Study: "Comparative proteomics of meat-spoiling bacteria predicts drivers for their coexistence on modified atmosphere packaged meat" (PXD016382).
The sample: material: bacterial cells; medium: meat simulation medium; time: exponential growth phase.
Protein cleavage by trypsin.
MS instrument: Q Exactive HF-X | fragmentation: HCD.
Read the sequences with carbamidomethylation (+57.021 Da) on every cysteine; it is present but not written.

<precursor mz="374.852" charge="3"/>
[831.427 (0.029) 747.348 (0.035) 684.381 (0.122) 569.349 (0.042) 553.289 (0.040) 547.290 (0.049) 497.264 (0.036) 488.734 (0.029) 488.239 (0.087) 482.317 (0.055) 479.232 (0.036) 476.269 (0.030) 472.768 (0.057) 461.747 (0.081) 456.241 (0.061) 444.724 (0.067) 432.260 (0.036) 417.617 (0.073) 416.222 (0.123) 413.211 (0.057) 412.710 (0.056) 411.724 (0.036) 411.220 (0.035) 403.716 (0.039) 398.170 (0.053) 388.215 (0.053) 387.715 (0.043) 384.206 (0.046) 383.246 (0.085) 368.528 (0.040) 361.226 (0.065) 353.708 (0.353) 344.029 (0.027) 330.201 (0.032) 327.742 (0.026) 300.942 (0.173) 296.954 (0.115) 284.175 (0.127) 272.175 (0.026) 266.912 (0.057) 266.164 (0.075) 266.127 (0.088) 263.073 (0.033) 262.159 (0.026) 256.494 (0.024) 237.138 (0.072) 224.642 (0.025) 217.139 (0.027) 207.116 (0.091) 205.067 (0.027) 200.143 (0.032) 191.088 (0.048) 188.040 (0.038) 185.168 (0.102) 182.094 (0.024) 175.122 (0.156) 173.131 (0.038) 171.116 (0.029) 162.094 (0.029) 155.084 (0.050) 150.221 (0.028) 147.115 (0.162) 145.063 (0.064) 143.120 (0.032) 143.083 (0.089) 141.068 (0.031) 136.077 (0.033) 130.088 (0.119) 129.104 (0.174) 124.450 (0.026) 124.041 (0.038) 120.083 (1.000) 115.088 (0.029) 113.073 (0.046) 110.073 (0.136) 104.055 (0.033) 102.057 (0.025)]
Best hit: FSGM(+15.99)DSVVHK
Match confidence: very strong
Mods: oxidation on M4 | Chemical formula: C48H75N13O16S | Calculated monoisotopic mass: 1121.5175 Da | Bonds covered: 8 of 9 | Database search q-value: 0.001 | Taxon: Carnobacterium maltaromaticum | Measured neutral mass: 1121.534 Da | Residues whose order the peaks leave open: G3-M4
Fragment matches: imm(M) 104.055; imm(H) 110.073; imm(F) 120.083; y1-H2O 129.104; y1-NH3 130.088; y1 147.115; a2 207.116; y2-H2O 266.164; y2 284.175; y3 383.246; y8^2 444.724; y9-CH4SO^2 456.241; y9-H2O^2 479.232; y4 482.317; y9^2 488.239; y5 569.349; y6 684.381